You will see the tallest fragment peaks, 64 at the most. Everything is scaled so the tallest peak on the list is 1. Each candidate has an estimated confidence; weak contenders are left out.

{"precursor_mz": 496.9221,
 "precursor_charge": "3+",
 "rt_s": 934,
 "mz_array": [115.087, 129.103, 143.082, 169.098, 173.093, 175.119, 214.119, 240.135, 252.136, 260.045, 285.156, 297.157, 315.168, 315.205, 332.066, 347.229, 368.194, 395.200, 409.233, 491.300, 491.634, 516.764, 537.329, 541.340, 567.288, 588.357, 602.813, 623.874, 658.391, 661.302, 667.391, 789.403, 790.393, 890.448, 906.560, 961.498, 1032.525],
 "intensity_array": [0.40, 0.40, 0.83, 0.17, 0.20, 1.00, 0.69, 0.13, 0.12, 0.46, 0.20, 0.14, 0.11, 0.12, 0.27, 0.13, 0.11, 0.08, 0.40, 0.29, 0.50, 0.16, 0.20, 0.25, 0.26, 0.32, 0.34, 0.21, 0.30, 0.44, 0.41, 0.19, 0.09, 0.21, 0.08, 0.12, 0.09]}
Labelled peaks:
ion	m/z
a2	115.087
b2	143.082
internal AT	173.093
y1	175.119
b3	214.119
b4	285.156
internal AAAT	315.168
y9++	395.200
y12++	516.764
y13++	567.288
y14++	602.813
y8	661.302
y9	789.403
y10	890.448
y12	1032.525
Matches:
1. AAAAATAATKGNGGGSGR [99%]
Modified residues: none; Elemental formula: C58H101N23O23; Calculated monoisotopic mass: 1487.7441 Da; Mass error: +0.3 ppm; Cleavages seen: 9 of 17; Taxon: Mus musculus; Observed mass: 1487.744 Da; Order taken from the database: G11-G17

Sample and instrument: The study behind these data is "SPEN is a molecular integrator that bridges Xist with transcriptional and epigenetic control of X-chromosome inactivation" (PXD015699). Species sampled: Mus musculus. Experimental condition: material: nuclear extract; extract: GFP-trap immunoprecipitate. Digestion: trypsin. Spectra were recorded on Q Exactive HF-X using HCD fragmentation.